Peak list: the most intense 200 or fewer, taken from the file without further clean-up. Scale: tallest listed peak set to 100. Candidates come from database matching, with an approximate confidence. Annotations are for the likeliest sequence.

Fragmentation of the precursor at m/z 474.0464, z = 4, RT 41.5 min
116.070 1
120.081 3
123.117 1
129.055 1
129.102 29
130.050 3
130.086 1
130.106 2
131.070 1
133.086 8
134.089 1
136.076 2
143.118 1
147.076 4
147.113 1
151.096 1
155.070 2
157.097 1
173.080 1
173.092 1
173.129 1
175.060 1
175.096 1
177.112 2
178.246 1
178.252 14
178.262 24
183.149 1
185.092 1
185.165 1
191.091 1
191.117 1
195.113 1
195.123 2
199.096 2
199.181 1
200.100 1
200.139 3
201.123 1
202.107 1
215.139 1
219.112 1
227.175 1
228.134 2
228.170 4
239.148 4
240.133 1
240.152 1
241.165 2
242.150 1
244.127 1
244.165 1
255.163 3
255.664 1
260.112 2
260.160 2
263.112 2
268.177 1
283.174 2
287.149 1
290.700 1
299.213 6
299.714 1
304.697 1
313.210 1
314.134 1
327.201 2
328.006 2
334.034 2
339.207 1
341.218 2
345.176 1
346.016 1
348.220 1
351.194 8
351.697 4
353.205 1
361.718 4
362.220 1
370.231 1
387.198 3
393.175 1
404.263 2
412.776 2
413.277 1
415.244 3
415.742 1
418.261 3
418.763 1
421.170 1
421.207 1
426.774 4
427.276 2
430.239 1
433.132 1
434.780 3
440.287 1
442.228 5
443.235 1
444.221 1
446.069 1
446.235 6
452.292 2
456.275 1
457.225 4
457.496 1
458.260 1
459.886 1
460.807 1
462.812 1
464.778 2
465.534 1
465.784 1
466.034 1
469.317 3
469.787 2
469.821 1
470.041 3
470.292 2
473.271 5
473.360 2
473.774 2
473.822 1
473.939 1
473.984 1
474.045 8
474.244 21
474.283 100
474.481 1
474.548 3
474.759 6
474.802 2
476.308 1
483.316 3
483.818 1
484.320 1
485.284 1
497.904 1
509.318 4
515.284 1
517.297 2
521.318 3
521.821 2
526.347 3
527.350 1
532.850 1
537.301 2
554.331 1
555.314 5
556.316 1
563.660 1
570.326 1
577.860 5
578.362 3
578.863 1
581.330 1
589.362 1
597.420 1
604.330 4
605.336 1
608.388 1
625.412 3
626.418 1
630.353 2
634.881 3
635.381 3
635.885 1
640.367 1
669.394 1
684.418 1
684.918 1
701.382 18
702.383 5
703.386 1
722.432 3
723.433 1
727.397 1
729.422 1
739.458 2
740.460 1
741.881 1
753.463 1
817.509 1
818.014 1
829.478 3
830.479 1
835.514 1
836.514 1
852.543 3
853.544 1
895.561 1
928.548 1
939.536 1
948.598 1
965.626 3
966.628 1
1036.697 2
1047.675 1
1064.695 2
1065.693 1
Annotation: 147.076 y1, 260.160 y2, 517.297 y4, 604.330 y5, 701.382 y6, 351.194 y6++, 829.478 y7, 415.244 y7++, 928.548 y8, 464.778 y8++, 521.318 y9++, 577.860 y10++, 634.881 y11++, 684.418 y12++, 526.347 b4, 625.412 b5, 313.210 b5++, 739.458 b6, 370.231 b6++, 852.543 b7, 426.774 b7++, 965.626 b8, 483.316 b8++, 1064.695 b9, 532.850 b9++, 753.463 b13++, 817.509 b14++, 130.050 y1-NH3, 242.150 y2-H2O, 268.177 b2-NH3, 509.318 b4-NH3, 255.163 b4-NH3++, 608.388 b5-NH3, 304.697 b5-NH3++, 722.432 b6-NH3, 361.718 b6-NH3++, 835.514 b7-NH3, 418.261 b7-NH3++, 948.598 b8-NH3, 1047.675 b9-NH3, 597.420 a5, 1036.697 a9, 469.787 precursor-NH3++++, 474.045 precursor++++, 314.134 internal PSE, 327.201 internal VNL, 341.218 internal LQV, 345.176 internal SEK, 440.287 internal VNLL, 442.228 internal KPSE, 458.260 internal SEKI, 555.314 internal PSEKI, 255.664 b4-NH3++ M+1, 351.697 y6++ M+1, 362.220 b6-NH3++ M+1, 415.742 y7++ M+1, 418.763 b7-NH3++ M+1, 427.276 b7++ M+1, 443.235 internal KPSE M+1, 470.041 precursor-NH3++++ M+1, 470.292 precursor-NH3++++ M+2, 483.818 b8++ M+1, 484.320 b8++ M+2, 521.821 y9++ M+1, 527.350 b4 M+1, 556.316 internal PSEKI M+1, 578.362 y10++ M+1, 578.863 y10++ M+2, 605.336 y5 M+1, 626.418 b5 M+1, 635.381 y11++ M+1, 635.885 y11++ M+2, 684.918 y12++ M+1, 702.383 y6 M+1, 703.386 y6 M+2, 723.433 b6-NH3 M+1, 740.460 b6 M+1, 818.014 b14++ M+1, 830.479 y7 M+1, 836.514 b7-NH3 M+1, 853.544 b7 M+1, 966.628 b8 M+1, 1065.693 b9 M+1
Match: KRLQVNLLVKPSEKIQ
Certainty: very high, 99%
Could also be: none close
Molecular formula: C85H153N25O23 | Explained intensity: 34% | Bond coverage: 12 of 15 | Organism: Homo sapiens

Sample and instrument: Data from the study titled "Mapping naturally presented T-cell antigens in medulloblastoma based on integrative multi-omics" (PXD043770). The material is from Homo sapiens. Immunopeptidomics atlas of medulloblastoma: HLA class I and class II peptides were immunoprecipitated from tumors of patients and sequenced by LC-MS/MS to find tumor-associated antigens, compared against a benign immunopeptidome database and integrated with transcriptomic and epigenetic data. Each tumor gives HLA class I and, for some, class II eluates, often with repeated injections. Recorded for this sample: material: brain tumor tissue; clinical group: medulloblastoma; extract: HLA class II immunoprecipitation (Tü39 and L243). Enzyme: none (no digestion step). The mass spectrometer used was Orbitrap Fusion Lumos, with HCD as the fragmentation method.